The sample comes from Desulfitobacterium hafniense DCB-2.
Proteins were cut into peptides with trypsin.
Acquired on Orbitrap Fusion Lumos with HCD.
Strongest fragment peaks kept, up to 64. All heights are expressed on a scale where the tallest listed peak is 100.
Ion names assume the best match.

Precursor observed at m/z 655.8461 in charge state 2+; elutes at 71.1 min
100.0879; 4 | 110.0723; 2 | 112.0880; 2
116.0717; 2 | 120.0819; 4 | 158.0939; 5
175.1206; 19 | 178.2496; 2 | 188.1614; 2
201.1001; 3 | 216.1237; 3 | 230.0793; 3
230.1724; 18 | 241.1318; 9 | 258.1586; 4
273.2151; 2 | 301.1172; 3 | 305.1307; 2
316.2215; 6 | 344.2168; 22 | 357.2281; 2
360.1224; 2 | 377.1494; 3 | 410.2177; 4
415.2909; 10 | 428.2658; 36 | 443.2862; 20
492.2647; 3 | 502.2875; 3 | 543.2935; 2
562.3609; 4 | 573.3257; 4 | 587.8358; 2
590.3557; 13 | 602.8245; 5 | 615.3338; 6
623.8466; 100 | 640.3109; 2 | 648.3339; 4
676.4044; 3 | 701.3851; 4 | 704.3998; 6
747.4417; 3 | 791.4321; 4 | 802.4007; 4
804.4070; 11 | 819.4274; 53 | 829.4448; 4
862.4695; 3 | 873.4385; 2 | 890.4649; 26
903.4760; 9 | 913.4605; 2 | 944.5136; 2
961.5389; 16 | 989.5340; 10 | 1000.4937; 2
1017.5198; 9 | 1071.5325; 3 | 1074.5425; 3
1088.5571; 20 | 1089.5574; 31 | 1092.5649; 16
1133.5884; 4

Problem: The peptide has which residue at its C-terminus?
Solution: Arginine, symbol R.

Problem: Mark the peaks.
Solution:
R-NH3 immonium	112.0880
F immonium	120.0819
y1-NH3	158.0939
y1	175.1206
tag ion	230.1724
y2-CH4SO	258.1586
internal NDA	301.1172
y2-NH3	305.1307
a1	316.2215
b1	344.2168
y3-CH4SO	357.2281
internal FND	377.1494
a2	415.2909
y4-CH4SO	428.2658
b2	443.2862
y4	492.2647
y5-CH4SO	543.2935
a3	562.3609
b3-NH3	573.3257
b3	590.3557
prec-CH4SO(2+)	623.8466
a4	676.4044
b4	704.3998
a5	791.4321
b5-NH3	802.4007
y7-CH4SO	804.4070
b5	819.4274
a6	862.4695
b6-NH3	873.4385
b6	890.4649
y8-CH4SO	903.4760
a7	961.5389
b7	989.5340

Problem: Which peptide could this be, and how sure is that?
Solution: [TMT6plex]-NVFNDAVM[Oxidation]R (near certain)

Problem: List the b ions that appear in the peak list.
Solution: b1, b2, b3, b4, b5, b6 and b7.

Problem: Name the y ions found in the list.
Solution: y1 and y4.